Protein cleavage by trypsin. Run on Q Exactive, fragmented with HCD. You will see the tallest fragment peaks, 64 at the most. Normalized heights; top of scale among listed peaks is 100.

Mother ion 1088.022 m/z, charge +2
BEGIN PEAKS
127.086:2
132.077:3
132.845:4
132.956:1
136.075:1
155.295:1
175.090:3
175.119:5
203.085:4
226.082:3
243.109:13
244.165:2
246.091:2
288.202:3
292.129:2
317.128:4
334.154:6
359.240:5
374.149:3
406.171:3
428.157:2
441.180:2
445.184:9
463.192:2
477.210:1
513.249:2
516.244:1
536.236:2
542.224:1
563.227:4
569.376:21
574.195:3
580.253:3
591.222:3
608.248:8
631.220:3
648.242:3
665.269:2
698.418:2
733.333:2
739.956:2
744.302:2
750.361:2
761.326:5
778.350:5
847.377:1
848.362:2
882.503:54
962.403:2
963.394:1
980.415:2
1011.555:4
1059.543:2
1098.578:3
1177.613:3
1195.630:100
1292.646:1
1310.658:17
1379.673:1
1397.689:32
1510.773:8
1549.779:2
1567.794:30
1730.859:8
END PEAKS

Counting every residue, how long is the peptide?
It contains 20 residues.

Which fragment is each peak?
175.119 y1; 288.202 y2; 359.240 y3; 569.376 y5; 698.418 y6; 882.503 y8; 1011.555 y9; 1098.578 y10; 1195.630 y11; 1310.658 y12; 1397.689 y13; 1510.773 y14; 1567.794 y15; 1730.859 y16; 203.085 b2; 317.128 b3; 445.184 b4; 608.248 b5; 665.269 b6; 778.350 b7; 980.415 b9; 1177.613 y11-H2O; 1292.646 y12-H2O; 1379.673 y13-H2O; 1549.779 y15-H2O; 428.157 b4-NH3; 591.222 b5-NH3; 648.242 b6-NH3; 761.326 b7-NH3; 847.377 b8-H2O; 848.362 b8-NH3; 962.403 b9-H2O; 963.394 b9-NH3; 175.090 a2; 580.253 a5; 750.361 a7; 243.109 NQ internal; 246.091 MN internal; 292.129 QY internal; 374.149 MNQ internal; 406.171 NQY internal; 463.192 NQYG internal; 136.075 Imm-Y

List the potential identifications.
AMNQYGLSDPSEPSEPIALR, 0.99